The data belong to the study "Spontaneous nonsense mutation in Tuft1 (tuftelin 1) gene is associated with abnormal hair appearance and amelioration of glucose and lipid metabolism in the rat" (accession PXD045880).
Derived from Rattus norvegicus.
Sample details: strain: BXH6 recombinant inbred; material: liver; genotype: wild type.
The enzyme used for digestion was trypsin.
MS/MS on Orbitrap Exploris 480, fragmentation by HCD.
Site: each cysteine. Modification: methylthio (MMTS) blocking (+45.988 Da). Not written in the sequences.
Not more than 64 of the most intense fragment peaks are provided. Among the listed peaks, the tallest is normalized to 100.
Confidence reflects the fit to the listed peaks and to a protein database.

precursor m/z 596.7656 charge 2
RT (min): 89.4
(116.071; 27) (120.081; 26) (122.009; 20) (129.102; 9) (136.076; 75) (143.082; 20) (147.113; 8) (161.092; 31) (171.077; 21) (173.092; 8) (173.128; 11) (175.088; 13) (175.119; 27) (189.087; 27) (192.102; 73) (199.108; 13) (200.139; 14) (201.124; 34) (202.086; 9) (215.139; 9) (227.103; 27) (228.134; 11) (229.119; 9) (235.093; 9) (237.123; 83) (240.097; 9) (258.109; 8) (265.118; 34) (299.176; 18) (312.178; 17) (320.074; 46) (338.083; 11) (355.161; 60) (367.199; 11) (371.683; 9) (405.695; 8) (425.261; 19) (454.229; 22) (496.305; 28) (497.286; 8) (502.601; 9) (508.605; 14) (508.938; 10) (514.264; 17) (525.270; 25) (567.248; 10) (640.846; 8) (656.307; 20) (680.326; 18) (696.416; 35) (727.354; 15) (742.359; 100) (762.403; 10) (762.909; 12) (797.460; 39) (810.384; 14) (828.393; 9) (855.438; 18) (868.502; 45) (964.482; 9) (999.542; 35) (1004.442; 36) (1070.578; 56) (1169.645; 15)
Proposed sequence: STCLPMFGYK (99%)
Modifications: only the fixed ones; Explained intensity: 30%; Bonds covered: 6 of 9; Protein's organism: Rattus norvegicus; Precursor neutral mass: 1191.517 Da
Fragment matches: 147.113 = y1, 367.199 = y3, 514.264 = y4, 742.359 = y6, 371.683 = y6 2+, 855.438 = y7, 1004.442 = y8, 189.087 = b2, 338.083 = b3, 129.102 = y1-H2O, 171.077 = b2-H2O, 320.074 = b3-H2O, 161.092 = a2, 120.081 = immonium F, 136.076 = immonium Y